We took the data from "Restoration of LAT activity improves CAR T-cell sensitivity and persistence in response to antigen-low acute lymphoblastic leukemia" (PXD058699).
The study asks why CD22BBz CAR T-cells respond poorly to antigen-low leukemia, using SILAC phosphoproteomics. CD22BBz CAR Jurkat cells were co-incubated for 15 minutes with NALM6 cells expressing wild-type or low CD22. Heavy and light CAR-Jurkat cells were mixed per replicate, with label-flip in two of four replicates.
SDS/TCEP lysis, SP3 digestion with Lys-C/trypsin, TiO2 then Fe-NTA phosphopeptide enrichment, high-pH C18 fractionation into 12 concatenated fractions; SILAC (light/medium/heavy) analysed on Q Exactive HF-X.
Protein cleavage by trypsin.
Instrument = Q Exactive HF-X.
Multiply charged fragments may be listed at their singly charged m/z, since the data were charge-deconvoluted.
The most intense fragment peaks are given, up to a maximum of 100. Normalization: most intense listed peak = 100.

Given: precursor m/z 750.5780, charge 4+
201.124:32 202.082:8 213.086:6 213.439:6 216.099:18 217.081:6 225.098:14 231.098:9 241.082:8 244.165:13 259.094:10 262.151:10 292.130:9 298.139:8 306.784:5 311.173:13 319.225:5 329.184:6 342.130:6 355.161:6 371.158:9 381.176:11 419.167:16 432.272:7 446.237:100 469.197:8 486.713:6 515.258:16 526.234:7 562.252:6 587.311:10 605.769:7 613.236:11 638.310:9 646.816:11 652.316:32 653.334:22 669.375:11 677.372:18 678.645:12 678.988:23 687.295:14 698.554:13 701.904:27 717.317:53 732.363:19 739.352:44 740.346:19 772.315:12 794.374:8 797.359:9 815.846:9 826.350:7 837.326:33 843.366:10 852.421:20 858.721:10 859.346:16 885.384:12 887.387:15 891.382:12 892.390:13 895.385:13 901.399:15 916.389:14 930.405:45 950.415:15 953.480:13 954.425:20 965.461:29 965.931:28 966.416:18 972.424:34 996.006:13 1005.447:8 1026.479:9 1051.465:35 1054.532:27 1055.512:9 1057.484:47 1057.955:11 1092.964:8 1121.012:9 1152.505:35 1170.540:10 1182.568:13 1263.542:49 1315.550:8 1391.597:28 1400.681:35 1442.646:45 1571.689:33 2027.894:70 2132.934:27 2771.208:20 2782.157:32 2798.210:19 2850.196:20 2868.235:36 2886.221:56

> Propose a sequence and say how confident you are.
LSQNSMHSSPASSNYQQTTISHS(+79.97)PSSR
Conf.: 0.99

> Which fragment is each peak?
b2 = 201.124, int NS = 202.082, int SQ = 216.099, int HS = 225.098, y2 = 262.151, int YQ = 292.130, b3-18 = 311.173, b3 = 329.184, y7(2+) = 419.167, y4 = 446.237, b9(2+) = 486.713, y5-98 = 515.258, y9(2+) = 526.234, b11-17(2+) = 562.252, b12-17(2+) = 605.769, y5 = 613.236, y6-98 = 652.316, y7-98 = 739.352, y14-98(2+) = 794.374, y7 = 837.326, y14(2+) = 843.366, b8 = 885.384, y16(2+) = 930.405, y8 = 950.415, y9-98 = 953.480, b9-18 = 954.425, y18-98(2+) = 965.461, y17(2+) = 965.931, b18-17(2+) = 966.416, b9 = 972.424, y18-18(2+) = 1005.447, y9 = 1051.465, y10-98 = 1054.532, y19(2+) = 1057.955, y20-17(2+) = 1092.964, y21-98(2+) = 1121.012, y10 = 1152.505, y11-17 = 1263.542, y12-17 = 1391.597, y13 = 1571.689, y18 = 2027.894, y25-17 = 2782.157, y26-18 = 2868.235, y26 = 2886.221